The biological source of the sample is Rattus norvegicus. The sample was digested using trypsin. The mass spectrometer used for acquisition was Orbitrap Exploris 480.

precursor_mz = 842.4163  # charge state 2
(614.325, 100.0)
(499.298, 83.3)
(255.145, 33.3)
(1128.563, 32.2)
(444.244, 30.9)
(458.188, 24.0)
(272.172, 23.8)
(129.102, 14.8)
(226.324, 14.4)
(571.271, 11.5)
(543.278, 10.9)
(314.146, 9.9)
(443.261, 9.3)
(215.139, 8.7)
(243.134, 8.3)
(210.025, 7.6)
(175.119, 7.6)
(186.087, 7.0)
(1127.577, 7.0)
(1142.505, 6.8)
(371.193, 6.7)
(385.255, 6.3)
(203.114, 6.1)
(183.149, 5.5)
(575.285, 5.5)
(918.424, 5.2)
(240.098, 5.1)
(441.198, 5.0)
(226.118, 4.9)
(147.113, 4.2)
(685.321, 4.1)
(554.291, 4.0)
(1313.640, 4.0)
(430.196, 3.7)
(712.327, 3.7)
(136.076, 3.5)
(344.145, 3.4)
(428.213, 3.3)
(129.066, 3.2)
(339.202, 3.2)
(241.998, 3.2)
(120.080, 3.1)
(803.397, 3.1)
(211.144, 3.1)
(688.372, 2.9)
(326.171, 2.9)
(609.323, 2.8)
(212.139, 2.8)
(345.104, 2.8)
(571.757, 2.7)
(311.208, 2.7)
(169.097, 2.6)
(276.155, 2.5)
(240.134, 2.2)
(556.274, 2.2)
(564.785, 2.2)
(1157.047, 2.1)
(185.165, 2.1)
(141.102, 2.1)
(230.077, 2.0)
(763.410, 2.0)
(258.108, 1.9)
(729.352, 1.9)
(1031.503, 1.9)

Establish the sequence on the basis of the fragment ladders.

Precursor neutral mass is 1682.818 Da (m/z 842.4163, charge state 2+).

y series, C-terminal end first, starting from the mass of water plus a proton (19.018):
y1 147.113: +128.095 = K
y2 276.155: +129.042 = tentatively E
y4 444.244: +168.089 = possibly A + P (order not shown)
y5 575.285: +131.041 = M
y6 688.372: +113.087 = L/I
y7 803.397: +115.025 = D
y8 918.424: +115.027 = D
y9 1031.503: +113.079 = L/I
y10 1128.563: +97.060 = P
y12 1313.640: +185.077 = possibly A + N, or G + Q (order not shown)
MH+ exceeds the last y ion by 370.19, corresponding to a gap of unknown composition

b series (read from the N-terminus; start 1.007, a proton):
b2 243.134: +242.127 = possibly E + L/I, or K + N (order not shown)
b3 371.193: +128.059 = Q
b4 428.213: +57.020 = G
b5 556.274: +128.061 = Q

From these steps alone: <gap 242.127>QGQPLDDLM<gap 168.089><gap 129.042>K. L stands for leucine or isoleucine, which have the same mass.

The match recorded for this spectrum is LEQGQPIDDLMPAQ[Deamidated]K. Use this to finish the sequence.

The gap of 242.127 is LE, calculated 242.127.
The gap of 168.089 is PA, calculated 168.090.
The gap of 129.042 is Q[Deamidated], calculated 129.043.
Peptide mass: 1682.819 Da (calculated).

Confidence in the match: 0.99
Annotation: 147.113: y1, 276.155: y2, 444.244: y4, 575.285: y5, 688.372: y6, 803.397: y7, 918.424: y8, 1031.503: y9, 1128.563: y10, 564.785: y10^2, 1313.640: y12, 243.134: b2, 371.193: b3, 428.213: b4, 556.274: b5, 129.102: y1-18, 215.139: a2, 314.146: QGQ internal, 326.171: PID internal, 339.202: QPI internal, 344.145: IDD internal, 441.198: PIDD internal, 685.321: PIDDLM internal